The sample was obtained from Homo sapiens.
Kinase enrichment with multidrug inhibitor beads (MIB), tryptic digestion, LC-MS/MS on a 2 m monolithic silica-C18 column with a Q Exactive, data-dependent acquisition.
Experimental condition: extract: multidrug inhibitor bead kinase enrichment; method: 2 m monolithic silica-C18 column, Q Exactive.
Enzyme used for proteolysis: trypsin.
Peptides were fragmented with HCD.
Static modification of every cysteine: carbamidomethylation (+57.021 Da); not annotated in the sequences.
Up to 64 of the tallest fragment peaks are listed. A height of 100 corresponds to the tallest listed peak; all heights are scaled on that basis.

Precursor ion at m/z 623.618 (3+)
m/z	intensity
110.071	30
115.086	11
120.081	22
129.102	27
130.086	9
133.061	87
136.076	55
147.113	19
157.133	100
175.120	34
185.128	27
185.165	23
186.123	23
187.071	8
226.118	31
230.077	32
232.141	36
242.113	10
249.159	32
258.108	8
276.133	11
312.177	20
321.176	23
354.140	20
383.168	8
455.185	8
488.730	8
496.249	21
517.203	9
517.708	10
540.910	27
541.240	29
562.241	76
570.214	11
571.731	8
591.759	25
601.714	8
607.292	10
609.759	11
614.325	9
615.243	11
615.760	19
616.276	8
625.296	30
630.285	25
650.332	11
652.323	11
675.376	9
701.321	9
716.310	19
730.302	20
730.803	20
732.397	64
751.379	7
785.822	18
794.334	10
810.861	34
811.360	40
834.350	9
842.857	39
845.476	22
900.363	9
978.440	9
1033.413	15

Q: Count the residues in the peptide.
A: It contains 15 residues.

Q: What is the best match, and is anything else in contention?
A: {"ALPQNDDHYVM[Oxidation]QEHR": "confident"}

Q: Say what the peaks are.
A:
ion	m/z
y1	175.12
y2	312.18
y5	716.31
y7	978.44
y9 2+	615.76
y11 2+	730.30
y12 2+	794.33
y13 2+	842.86
y13 3+	562.24
b2	185.13
y4-H2O 2+	276.13
y6-CH4SO	751.38
y12-NH3 2+	785.82
y13-CH4SO 2+	810.86
y13-NH3 2+	834.35
a2	157.13
int(PQND)	455.19
int(PQNDD)	570.21
Imm-H	110.07
Imm-Y	136.08
y11 2+ M+1	730.80
y13-CH4SO 2+ M+1	811.36